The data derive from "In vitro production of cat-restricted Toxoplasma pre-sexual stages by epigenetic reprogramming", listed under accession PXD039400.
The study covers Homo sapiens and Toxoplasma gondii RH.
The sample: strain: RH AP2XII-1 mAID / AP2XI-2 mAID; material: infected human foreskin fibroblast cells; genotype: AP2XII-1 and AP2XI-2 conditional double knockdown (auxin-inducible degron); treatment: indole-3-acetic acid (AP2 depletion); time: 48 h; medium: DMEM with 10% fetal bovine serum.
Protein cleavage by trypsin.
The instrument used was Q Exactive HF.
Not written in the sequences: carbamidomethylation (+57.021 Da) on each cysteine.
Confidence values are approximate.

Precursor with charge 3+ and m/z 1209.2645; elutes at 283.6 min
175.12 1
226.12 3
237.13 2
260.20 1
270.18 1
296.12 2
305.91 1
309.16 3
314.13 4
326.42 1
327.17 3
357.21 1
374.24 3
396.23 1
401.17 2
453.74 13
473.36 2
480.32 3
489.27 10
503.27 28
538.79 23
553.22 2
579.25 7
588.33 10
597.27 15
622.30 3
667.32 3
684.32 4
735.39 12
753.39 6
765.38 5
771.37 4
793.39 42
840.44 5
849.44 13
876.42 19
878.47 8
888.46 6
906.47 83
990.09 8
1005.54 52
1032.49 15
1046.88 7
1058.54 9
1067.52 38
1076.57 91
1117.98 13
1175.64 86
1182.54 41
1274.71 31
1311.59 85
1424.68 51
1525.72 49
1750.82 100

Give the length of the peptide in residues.
34 residues long.

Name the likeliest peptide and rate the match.
VHSEGSPVIVAVVNSSPTDPQTIEDSMNFVDNLK
Reliability: 99%

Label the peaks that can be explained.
[(260.20, "y2"), (374.24, "y3"), (489.27, "y4"), (588.33, "y5"), (849.44, "y7"), (1067.52, "y9"), (1182.54, "y10"), (1311.59, "y11"), (1424.68, "y12"), (1525.72, "y13"), (1750.82, "y15"), (1032.49, "y18^2"), (237.13, "b2"), (597.27, "b6"), (793.39, "b8"), (906.47, "b9"), (453.74, "b9^2"), (1005.54, "b10"), (503.27, "b10^2"), (1076.57, "b11"), (538.79, "b11^2"), (1175.64, "b12"), (1274.71, "b13"), (357.21, "y3-NH3"), (579.25, "b6-H2O"), (888.46, "b9-H2O"), (878.47, "a9"), (226.12, "int(PQ)"), (270.18, "int(VAV)"), (296.12, "int(PTD-H2O)"), (309.16, "int(PQT-H2O)"), (314.13, "int(PTD)"), (327.17, "int(PQT)"), (401.17, "int(SPTD)"), (480.32, "int(PVIVA)"), (684.32, "int(PQTIED)")]

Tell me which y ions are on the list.
y2, y3, y4, y5, y7, y9, y10, y11, y12, y13, y15 and y18.

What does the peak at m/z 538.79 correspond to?
m/z 538.79 = b11^2; the first 11 residues (VHSEGSPVIVA), charge 2+.

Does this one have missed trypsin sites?
No missed cleavages.